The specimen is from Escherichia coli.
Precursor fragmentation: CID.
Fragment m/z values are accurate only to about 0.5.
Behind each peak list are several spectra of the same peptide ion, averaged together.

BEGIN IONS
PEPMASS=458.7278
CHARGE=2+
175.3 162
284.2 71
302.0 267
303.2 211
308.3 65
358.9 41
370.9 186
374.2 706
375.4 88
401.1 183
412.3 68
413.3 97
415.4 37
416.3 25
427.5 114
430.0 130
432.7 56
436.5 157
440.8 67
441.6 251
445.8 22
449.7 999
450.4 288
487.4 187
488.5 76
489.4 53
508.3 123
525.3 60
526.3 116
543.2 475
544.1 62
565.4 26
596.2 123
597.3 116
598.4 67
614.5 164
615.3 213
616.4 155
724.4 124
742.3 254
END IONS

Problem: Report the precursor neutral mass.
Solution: Taking the proton mass 1.00728 off the m/z and then multiplying by 2 gives 915.441 Da.

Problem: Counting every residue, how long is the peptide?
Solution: The peptide is 8 residues long.

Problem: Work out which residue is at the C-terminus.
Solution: R, that is, arginine.

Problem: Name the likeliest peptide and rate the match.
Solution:
1. DGEQLAQR [secure, 99%]

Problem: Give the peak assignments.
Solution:
449.7 → prec-H2O++
374.2 → y3
543.2 → b5
302.0 → b3
742.3 → b7
615.3 → y5
487.4 → y4
401.1 → y7++
175.3 → y1
430.0 → b4
724.4 → b7-H2O
596.2 → b6-H2O
526.3 → b5-NH3
375.4 → y3 isotope
488.5 → y4 isotope
284.2 → b3-H2O
412.3 → b4-H2O
308.3 → y5++
544.1 → b5 isotope
525.3 → b5-H2O

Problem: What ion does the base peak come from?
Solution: You are looking at prec-H2O++ at m/z 449.7, which corresponds to the whole peptide after loss of water.